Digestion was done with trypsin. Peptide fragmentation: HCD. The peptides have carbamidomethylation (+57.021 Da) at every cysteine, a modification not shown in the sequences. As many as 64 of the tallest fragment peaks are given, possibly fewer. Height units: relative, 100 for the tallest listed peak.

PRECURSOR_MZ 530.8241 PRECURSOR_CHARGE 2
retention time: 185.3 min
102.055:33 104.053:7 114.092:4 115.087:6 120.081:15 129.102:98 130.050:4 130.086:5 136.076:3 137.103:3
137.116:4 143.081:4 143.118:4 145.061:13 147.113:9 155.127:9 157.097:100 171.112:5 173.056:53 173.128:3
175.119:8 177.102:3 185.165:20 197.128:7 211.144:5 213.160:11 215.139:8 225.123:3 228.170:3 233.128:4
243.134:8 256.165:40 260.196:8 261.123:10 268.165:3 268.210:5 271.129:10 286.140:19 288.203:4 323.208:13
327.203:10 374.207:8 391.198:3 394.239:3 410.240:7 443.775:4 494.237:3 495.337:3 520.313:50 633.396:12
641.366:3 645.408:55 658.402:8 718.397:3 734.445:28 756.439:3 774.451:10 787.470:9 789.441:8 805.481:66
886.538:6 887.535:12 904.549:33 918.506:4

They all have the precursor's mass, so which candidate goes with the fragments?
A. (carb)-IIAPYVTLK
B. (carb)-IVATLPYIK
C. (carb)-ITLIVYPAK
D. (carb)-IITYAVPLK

Candidate B: (carb)-IVATLPYIK.

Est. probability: 99%
Marked peaks: 129.102 a1; 130.086 y1-NH3; 136.076 imm(Y); 143.118 int VA-CO; 147.113 y1; 157.097 b1; 171.112 int VA; 197.128 int TL-H2O; 211.144 int LP; 215.139 int TL; 228.170 a2; 233.128 int PY-CO; 256.165 b2; 260.196 y2; 261.123 int PY; 327.203 b3; 374.207 int LPY; 394.239 y7-H2O^2+; 410.240 b4-H2O; 443.775 y8-H2O^2+; 520.313 y4; 633.396 y5; 734.445 y6; 787.470 y7-H2O; 805.481 y7; 886.538 y8-H2O; 904.549 y8